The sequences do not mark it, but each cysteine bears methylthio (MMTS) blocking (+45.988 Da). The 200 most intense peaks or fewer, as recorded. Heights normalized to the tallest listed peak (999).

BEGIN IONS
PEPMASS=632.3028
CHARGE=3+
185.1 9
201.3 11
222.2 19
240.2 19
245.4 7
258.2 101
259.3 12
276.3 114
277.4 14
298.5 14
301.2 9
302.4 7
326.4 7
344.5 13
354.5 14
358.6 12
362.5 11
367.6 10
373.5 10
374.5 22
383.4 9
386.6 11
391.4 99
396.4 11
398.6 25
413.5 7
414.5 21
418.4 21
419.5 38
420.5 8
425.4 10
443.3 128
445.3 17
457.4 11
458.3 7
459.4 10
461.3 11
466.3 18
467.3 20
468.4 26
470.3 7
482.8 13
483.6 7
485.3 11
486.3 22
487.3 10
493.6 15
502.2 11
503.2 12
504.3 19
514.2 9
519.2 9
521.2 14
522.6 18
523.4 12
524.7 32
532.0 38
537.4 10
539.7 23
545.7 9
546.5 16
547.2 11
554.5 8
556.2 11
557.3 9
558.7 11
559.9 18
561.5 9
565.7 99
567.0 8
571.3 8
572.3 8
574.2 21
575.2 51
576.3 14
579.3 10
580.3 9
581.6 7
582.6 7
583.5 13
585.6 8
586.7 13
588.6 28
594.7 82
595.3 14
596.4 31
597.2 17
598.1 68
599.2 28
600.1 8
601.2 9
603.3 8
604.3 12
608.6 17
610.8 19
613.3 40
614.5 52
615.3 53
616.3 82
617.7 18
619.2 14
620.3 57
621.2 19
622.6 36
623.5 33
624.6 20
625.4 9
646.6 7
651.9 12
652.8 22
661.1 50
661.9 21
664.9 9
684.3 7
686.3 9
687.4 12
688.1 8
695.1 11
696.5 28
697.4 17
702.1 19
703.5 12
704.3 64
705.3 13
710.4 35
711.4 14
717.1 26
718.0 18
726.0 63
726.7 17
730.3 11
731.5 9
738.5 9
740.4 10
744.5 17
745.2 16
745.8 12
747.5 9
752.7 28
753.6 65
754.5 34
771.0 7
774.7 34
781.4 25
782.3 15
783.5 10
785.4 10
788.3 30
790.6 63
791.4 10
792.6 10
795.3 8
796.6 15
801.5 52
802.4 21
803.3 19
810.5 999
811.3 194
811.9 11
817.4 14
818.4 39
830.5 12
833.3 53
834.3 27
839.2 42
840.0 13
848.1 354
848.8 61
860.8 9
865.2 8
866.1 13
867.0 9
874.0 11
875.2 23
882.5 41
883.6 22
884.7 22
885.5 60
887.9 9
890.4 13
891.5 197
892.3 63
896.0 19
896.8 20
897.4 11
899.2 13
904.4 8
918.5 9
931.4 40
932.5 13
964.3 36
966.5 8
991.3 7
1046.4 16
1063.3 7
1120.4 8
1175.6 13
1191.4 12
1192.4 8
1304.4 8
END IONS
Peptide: LSDEEKTKMEEAIDEK
Posterior probability: 0.99
Mods: none
Elemental formula: C78H131N19O33S
Calculated mass: 1893.8877 Da
Precursor error: -0.6 ppm
Bonds covered: 12 of 15
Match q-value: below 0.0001
Residues whose order the peaks leave open: K6-K8, E15-K16
Annotated peaks: y2-H2O at 258.2, y2 at 276.3, y3 at 391.4, y4-H2O at 486.3, y4-H2O 13C at 487.3, b9 2+ at 532.0, y14 3+ at 565.7, b5 at 574.2, y5 at 575.2, y5 13C at 576.3, y15 3+ at 594.7, b10 2+ at 596.4, b12 2+ at 696.5, y6 at 704.3, y6 13C at 705.3, y12 2+ at 726.0, y13 2+ at 790.6, b14 2+ at 810.5, y7 at 833.3, y7 13C at 834.3, y14 2+ at 848.1, y15 2+ at 891.5, b8 at 931.4, b8 13C at 932.5, y8 at 964.3

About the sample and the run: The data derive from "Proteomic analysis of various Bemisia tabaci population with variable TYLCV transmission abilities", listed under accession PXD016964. Organism(s): Bemisia tabaci. Sample details: material: whole adult insects; medium: cotton seedlings. The protease used was trypsin. Instrument | LTQ Orbitrap Velos. Fragment tolerance: 0.5 m/z.